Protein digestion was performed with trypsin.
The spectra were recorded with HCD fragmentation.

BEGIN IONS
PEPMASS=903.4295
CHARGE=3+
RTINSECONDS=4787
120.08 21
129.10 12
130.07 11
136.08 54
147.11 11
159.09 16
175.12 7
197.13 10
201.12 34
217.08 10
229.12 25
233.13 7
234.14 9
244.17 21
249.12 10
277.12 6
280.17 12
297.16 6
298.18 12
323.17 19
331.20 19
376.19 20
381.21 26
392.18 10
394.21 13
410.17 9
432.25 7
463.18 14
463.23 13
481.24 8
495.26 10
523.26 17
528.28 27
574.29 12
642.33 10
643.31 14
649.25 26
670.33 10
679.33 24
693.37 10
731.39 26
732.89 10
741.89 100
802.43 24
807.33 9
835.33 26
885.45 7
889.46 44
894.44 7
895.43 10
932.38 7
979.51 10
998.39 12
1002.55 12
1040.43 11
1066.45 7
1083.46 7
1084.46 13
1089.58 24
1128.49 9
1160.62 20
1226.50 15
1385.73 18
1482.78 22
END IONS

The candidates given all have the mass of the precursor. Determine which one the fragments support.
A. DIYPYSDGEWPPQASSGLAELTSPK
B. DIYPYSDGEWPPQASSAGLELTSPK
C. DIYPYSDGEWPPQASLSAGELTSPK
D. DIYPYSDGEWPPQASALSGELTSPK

The answer is DIYPYSDGEWPPQASLSAGELTSPK, option C. Matching the b and y ions to the spectrum gives 15 for A, 15 for B, 18 for C and 16 for D.

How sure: almost certain, 99%
Fragment ions: [(147.11, "y1 +K"), (244.17, "y2 +P"), (331.20, "y3 +S"), (432.25, "y4 +T"), (731.39, "y7 +GEL"), (802.43, "y8 +A"), (889.46, "y9 +S"), (1002.55, "y10 +L"), (1089.58, "y11 +S"), (1160.62, "y12 +A"), (1385.73, "y14 +PQ"), (693.37, "y14^2"), (1482.78, "y15 +P"), (741.89, "y15^2"), (229.12, "b2 +DI"), (392.18, "b3 +Y"), (1040.43, "b9"), (1226.50, "b10 +W"), (129.10, "y1-H2O"), (732.89, "y15-H2O^2"), (201.12, "a2"), (297.16, "internal-PQA"), (323.17, "internal-PPQ"), (394.21, "internal-PPQA"), (463.18, "internal-PYSD"), (481.24, "internal-PPQAS"), (649.25, "internal-PYSDGE"), (136.08, "imm. Y"), (159.09, "imm. W")]